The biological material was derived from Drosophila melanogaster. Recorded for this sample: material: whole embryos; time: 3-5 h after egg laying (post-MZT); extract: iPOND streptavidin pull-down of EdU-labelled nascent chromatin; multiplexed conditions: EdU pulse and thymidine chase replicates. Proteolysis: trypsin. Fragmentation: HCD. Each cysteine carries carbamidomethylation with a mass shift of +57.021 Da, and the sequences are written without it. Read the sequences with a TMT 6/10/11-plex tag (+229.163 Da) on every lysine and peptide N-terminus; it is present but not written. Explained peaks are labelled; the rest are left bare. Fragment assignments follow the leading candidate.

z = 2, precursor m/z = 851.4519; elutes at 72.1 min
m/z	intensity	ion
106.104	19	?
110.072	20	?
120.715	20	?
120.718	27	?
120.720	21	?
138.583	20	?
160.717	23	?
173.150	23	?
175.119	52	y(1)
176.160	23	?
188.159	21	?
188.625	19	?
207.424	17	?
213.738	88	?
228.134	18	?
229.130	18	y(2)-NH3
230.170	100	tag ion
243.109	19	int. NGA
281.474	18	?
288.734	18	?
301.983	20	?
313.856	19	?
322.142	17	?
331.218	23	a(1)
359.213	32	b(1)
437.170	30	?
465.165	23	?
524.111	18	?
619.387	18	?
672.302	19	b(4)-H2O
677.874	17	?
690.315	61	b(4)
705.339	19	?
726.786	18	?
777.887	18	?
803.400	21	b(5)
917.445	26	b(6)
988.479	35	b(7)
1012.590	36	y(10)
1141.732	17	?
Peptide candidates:
1) ESEDINAINGALAR, probable, 90%
Calculated mass: 1700.8896 Da
Precursor error: -0.2 ppm
Explained intensity: 41%
Measured neutral mass: 1700.889 Da
Order not shown by the fragments: S2-D4, I8-A13